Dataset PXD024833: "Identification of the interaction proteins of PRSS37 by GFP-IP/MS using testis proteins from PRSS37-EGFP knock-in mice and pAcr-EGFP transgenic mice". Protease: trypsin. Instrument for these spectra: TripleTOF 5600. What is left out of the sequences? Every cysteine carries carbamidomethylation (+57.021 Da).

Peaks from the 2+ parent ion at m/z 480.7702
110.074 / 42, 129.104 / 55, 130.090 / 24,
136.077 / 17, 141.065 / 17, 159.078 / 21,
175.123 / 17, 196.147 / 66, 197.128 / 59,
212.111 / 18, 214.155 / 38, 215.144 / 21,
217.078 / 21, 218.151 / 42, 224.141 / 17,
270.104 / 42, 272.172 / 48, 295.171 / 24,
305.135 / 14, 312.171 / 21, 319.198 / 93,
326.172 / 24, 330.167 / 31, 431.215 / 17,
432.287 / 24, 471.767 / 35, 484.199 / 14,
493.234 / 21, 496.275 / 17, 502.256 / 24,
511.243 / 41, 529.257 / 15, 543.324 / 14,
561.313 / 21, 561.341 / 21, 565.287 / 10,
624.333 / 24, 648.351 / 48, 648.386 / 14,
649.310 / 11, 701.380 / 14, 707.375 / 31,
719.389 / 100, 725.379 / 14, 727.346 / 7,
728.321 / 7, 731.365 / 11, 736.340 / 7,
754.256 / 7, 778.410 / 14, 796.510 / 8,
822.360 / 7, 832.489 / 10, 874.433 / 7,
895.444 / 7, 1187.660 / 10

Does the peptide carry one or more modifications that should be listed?
Nope.

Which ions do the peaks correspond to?
129.104,y1-H2O
214.155,a2
218.151,y2
224.141,b2-H2O
295.171,b3-H2O
319.198,y3
330.167,int. SEI
431.215,int. SEIT
432.287,y4
471.767,prec-H2O 2+
511.243,b5-H2O
529.257,b5
543.324,y5-H2O
624.333,b6-H2O
648.351,y6
701.380,y7-H2O
719.389,y7
725.379,b7-H2O
832.489,y8

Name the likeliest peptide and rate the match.
QLASEITAK
Estimated confidence: 99%

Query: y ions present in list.
y2, y3, y4, y6, y7 and y8.

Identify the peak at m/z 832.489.
m/z 832.489 is identified as y8, representing the last 8 residues (LASEITAK), charge 1+.

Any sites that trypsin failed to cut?
Missed cleavages: none.

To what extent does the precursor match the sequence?
The deviation from the calculated m/z of 480.7717 is -3.0 ppm.